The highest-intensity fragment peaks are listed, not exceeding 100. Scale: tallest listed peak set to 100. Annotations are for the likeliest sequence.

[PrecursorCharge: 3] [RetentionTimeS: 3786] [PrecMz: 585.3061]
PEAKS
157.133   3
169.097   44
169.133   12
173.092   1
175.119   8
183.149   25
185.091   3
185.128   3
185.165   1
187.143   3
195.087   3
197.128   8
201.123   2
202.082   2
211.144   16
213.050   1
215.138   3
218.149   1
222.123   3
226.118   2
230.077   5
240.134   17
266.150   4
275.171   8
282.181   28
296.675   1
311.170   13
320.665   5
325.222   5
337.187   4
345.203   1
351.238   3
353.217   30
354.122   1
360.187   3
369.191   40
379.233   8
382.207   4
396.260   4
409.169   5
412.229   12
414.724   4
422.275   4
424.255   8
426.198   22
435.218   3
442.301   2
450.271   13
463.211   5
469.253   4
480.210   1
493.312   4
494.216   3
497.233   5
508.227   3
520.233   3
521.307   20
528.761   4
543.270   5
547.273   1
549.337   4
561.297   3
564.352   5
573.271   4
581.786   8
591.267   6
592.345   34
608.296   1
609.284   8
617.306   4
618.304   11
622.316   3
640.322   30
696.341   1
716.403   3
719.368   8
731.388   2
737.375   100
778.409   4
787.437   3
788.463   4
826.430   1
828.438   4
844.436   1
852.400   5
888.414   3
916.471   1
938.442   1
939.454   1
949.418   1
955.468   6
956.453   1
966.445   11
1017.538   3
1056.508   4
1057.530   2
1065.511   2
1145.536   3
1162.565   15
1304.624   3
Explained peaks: 218.149 [y2 +AK] | 275.171 [y3 +G] | 412.229 [y4 +H] | 543.270 [y5 +M] | 640.322 [y6 +P] | 320.665 [y6 2+] | 737.375 [y7 +P] | 369.191 [y7 2+] | 852.400 [y8 +D] | 966.445 [y9 +N] | 1065.511 [y10 +V] | 1162.565 [y11 +P] | 581.786 [y11 2+] | 617.306 [y12 2+ +A] | 169.097 [b2 +AP] | 240.134 [b3 +A] | 337.187 [b4 +P] | 450.271 [b5 +I] | 521.307 [b6 +A] | 592.345 [b7 +A] | 788.463 [b9 +PV] | 1017.538 [b11 +ND] | 201.123 [y2-NH3] | 949.418 [y9-NH3] | 1145.536 [y11-NH3] | 573.271 [y11-NH3 2+] | 608.296 [y12-H2O 2+] | 222.123 [b3-H2O] | 422.275 [a5] | 493.312 [a6] | 564.352 [a7] | 157.133 [internal-IA-CO] | 169.133 [internal-PV-CO] | 183.149 [internal-PI-CO] | 185.128 [internal-IA] | 195.087 [internal-HG] | 197.128 [internal-PV] | 202.082 [internal-ND-CO] | 211.144 [internal-PI] | 230.077 [internal-ND] | 266.150 [internal-PAP] | 282.181 [internal-API] | 311.170 [internal-PVN] | 353.217 [internal-APIA] | 379.233 [internal-PAPI] | 382.207 [internal-APVN] | 426.198 [internal-PVND] | 463.211 [internal-PPMH] | 494.216 [internal-PMHGA] | 520.233 [internal-PPMHG] | 549.337 [internal-PIAAPV] | 591.267 [internal-PPMHGA]
Sequence: APAPIAAPVNDPPMHGAK (confident, 98%)
Modified residues: none
Formula: C78H124N22O22S
From protein: DUF4177 domain-containing protein (SPO2848, Q5LPK0)
Residues: 138-155
Taxon: Ruegeria pomeroyi
Measured neutral mass: 1752.896 Da

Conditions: Species in the dataset: Alteromonas macleodii and Ruegeria pomeroyi DSS-3. Sample details: strain: DSS-3; material: cells; medium: acetate. Cleavage enzyme: trypsin. Instrument for these spectra: Orbitrap Fusion.